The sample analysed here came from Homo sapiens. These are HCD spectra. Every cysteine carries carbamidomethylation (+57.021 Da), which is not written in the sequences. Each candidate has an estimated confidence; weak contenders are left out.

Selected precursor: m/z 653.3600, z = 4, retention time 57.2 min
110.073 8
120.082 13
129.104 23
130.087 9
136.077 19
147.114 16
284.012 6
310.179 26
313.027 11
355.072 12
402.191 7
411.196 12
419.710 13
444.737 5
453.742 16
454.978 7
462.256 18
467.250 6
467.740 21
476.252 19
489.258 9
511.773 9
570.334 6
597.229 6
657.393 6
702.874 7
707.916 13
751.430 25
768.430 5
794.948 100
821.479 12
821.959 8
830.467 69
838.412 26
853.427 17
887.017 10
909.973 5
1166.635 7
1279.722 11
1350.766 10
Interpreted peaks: 794.948 y15++, 830.467 y8+, 838.412 b7+, 751.430 y14++, 467.740 b8-NH3++, 476.252 b8++, 419.710 b7++, 707.916 y13++, 411.196 b7-NH3++, 887.017 y17++, 511.773 b9++, 110.073 immonium H, 821.959 y16-NH3++, 467.250 b8-H2O++, 657.393 y12++
Proposed sequence: IKHEDTNLASSTIIKEGIDRTVLG (good, 90%)
Modifications: none | Formula: C112H192N32O39 | Theoretical neutral mass: 2609.4024 Da | Precursor error: +3.2 ppm | Matched intensity: 55% | Bonds covered: 7 of 23 | From protein: S-arrestin (SAG, P10523) | Protein positions: 303-326 | Measured neutral mass: 2609.411 Da | Residues the ladder does not order: I1-N7, I13-E16, G17-G24